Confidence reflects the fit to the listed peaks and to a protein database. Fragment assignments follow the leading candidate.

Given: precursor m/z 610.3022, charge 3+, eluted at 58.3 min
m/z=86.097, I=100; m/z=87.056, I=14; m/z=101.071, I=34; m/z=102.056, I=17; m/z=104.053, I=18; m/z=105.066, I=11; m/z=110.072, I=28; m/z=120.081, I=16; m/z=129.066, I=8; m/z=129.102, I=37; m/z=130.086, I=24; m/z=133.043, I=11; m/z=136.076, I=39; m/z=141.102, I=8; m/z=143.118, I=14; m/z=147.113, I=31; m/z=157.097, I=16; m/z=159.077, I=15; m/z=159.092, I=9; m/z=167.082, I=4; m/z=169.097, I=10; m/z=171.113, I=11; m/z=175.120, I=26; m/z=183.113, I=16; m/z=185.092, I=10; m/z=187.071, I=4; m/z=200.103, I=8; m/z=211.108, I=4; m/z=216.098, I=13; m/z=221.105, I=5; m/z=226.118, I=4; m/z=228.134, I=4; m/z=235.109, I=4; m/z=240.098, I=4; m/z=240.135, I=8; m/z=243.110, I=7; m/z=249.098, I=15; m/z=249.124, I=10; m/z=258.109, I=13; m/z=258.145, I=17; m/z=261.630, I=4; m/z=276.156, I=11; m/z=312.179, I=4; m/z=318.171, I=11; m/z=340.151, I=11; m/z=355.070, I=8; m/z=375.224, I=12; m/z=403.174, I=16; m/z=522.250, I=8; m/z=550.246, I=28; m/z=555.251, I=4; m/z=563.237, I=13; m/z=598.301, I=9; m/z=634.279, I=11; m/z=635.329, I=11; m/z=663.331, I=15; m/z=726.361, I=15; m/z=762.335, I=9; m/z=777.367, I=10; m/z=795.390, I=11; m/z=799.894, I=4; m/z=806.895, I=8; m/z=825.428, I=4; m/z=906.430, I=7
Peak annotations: 175.120 = y1 +R | 312.179 = y2 +H | 598.301 = y5 +ASQ | 726.361 = y6 +Q | 825.428 = y7 +V | 249.098 = b2 +[-17.0265]-QH | 563.237 = b4 +WQ | 634.279 = b5 +A | 762.335 = b6 +Q | 221.105 = a2 | 86.097 = imm. L/I | 101.071 = imm. Q | 102.056 = imm. E | 110.072 = imm. H | 159.092 = imm. W
Putative peptide: [-17.0265]-QHWQAQLEVQASQHR
Probability: 90%
Mods: cyclisation to pyroglutamate on the N-terminus
Precursor mass error: +4.5 ppm
Share of listed intensity explained: 33%
Bond coverage: 9 of 14
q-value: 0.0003
Stretches of unproven order: Q1-H2, W3-Q4, L7-E8, A11-Q13
Another precursor seems to contribute: MRDFINQQADAYVEK (3+), giving 147.113 = y1 | 276.156 = y2 | 375.224 = y3 | 403.174 = b3 | 550.246 = b4 | 663.331 = b5 | 777.367 = b6 | 795.390 = y7

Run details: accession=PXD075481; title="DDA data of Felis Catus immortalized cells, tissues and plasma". The sample derives from Felis catus. Recorded for this sample: material: brain tissue; health: healthy. Protease for the digest: trypsin. Mass spectrometer: Q Exactive HF. Fragmentation method: HCD.